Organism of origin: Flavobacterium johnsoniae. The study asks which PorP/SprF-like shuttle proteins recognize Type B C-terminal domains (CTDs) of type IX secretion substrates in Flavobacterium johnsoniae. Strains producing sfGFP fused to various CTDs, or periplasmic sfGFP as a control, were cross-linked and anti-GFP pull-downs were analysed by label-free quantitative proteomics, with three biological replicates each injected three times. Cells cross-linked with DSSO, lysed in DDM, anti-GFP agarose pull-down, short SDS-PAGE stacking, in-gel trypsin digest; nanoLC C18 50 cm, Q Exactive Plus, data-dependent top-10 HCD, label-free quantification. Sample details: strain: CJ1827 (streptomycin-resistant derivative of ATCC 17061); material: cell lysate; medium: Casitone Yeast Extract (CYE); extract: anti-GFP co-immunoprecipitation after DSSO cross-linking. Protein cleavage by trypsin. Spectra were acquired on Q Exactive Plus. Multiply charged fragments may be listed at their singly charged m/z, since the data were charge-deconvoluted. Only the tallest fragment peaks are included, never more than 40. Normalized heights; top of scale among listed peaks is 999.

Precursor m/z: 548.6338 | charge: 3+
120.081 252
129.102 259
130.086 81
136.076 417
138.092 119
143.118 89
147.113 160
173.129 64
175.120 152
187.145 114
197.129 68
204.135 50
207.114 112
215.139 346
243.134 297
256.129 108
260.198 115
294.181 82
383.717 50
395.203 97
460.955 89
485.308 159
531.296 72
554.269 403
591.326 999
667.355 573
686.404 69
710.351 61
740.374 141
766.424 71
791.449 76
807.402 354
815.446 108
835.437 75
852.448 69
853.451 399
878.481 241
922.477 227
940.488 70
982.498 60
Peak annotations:
175.120 y1
395.203 y3
591.326 y5
791.449 y7
878.481 y8
554.269 b4
667.355 b5
766.424 b6
383.717 b6++
853.451 b7
940.488 b8
835.437 b7-H2O
922.477 b8-H2O
197.129 internal PV
136.076 immonium Y
Assignment: RNPE[+57.0215]IVSSLPVGYR
Assignment confidence: 50%
Alternative assignments: [+57.0215]-RNPEIVSSLPVGYR 20%
Too few site-determining ions to place the modification firmly.
Precursor neutral mass: 1642.880 Da